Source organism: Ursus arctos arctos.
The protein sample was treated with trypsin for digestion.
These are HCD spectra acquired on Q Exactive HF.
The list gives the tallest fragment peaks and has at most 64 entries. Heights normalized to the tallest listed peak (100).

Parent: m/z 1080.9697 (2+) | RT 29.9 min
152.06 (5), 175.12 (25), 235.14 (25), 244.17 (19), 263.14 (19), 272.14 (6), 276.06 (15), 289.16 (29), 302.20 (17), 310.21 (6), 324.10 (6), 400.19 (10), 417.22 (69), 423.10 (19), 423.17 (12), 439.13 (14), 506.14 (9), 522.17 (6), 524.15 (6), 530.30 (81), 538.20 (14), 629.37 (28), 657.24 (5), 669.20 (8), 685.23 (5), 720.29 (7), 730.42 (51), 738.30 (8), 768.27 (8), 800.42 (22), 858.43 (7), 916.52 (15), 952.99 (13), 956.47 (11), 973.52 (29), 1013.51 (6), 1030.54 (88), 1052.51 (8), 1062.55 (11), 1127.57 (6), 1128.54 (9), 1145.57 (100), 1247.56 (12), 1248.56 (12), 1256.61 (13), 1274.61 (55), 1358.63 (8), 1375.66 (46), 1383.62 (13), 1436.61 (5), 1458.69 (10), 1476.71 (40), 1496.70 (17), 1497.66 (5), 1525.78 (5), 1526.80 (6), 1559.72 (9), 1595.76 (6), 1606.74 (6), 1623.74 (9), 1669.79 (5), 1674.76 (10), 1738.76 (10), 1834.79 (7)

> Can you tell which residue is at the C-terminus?
The residue is arginine (R).

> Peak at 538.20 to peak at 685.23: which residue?
A residue mass of 147.04, that of methionine (M) with oxidation, matches the observed gap of 147.03.

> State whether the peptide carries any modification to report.
Yes, as follows: carbamidomethylation on C3, oxidation on M5 and deamidation on N9.

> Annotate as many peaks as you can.
175.12 y1 | 235.14 a2 | 263.14 b2 | 272.14 y2-NH3 | 276.06 internal C[Carbamidomethyl]D | 289.16 y2 | 324.10 internal YC[Carbamidomethyl] | 400.19 y3-NH3 | 417.22 y3 | 423.10 internal C[Carbamidomethyl]DM[Oxidation] | 423.17 b3 | 439.13 internal YC[Carbamidomethyl]D | 524.15 internal C[Carbamidomethyl]DM[Oxidation]T | 530.30 y4 | 538.20 b4 | 629.37 y5 | 657.24 a5 | 685.23 b5 | 730.42 y6 | 768.27 b6-H2O | 973.52 y8 | 1013.51 y9-NH3 | 1030.54 y9 | 1127.57 y10-H2O | 1128.54 y10-NH3 | 1145.57 y10 | 1256.61 y11-H2O | 1274.61 y11 | 1358.63 y12-NH3 | 1375.66 y12 | 1458.69 y13-H2O | 1476.71 y13 | 1623.74 y14 | 1738.76 y15

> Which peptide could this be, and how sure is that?
VYC[Carbamidomethyl]DM[Oxidation]TTEN[Deamidated]GGWTVIQNR, 99%

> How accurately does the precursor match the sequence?
The m/z should be 1080.9699 in theory, so the error is -0.2 ppm.

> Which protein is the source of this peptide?
Fibrinogen beta chain (FGB, A0A452RFN2, Ursus americanus), residues 49 to 66 (other genes whose proteins hold it: 1).

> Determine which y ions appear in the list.
y1, y2, y3, y4, y5, y6, y8, y9, y10, y11, y12, y13, y14 and y15.

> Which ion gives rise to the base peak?
At m/z 1145.57: y10, corresponding to the last 10 residues (NGGWTVIQNR), charge 1+.